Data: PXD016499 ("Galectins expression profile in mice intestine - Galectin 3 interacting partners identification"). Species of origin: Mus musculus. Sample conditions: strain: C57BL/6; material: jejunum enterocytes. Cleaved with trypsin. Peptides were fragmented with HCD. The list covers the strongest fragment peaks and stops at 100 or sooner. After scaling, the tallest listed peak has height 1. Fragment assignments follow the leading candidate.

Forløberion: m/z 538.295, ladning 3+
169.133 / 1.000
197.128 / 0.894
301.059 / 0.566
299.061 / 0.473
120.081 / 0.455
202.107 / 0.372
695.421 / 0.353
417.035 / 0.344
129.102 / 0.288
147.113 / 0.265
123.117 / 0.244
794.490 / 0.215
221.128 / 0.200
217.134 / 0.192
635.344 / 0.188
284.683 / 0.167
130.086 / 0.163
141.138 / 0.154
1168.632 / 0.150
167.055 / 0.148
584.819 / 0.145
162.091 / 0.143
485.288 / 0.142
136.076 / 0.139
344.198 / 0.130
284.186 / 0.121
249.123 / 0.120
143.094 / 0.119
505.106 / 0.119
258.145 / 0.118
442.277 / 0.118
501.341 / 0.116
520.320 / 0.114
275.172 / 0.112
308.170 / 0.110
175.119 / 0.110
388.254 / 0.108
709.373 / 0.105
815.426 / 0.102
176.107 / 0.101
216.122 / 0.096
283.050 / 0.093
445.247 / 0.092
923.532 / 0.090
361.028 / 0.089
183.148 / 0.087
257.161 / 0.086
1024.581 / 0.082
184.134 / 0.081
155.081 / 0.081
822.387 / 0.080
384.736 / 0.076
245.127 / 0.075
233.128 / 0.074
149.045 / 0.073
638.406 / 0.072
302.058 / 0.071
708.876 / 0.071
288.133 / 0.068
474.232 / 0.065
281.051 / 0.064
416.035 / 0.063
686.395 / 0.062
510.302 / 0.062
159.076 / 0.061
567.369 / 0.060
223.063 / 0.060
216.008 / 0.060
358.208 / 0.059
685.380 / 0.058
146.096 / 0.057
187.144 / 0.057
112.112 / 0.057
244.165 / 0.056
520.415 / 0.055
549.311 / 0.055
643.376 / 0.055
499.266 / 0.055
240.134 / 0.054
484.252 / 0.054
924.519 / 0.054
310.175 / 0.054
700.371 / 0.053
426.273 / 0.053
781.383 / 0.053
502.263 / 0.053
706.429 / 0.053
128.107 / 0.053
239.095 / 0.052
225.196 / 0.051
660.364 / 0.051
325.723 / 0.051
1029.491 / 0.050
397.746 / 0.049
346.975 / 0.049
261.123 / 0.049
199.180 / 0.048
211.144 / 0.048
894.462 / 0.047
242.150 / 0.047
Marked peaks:
y1: 147.113
y2: 275.172
y3: 388.254
y4: 501.341
y5: 638.406
y6: 695.421
y7: 794.490
y7^2: 397.746
y8: 923.532
y9: 1024.581
y11: 1168.632
y11^2: 584.819
y12^2: 635.344
y13^2: 708.876
b2: 197.128
b3: 344.198
b4: 445.247
b5: 502.263
y1-18: 129.102
y1-17: 130.086
y2-18: 257.161
y2-17: 258.145
y13-17^2: 700.371
b5-18: 484.252
a2: 169.133
int GHL: 308.170
immonium F: 120.081
y13^2 isotope: 709.373
Possible peptides:
#1 (+26.02)-VAFTGSTEVGHLIQK (0.85)
#2 other (0.15)
Theoretical neutral mass: 1611.8621 Da; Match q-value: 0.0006; Protein: Aldehyde dehydrogenase X, mitochondrial (Aldh1b1, Q9CZS1); Residues whose order the peaks leave open: V1-A2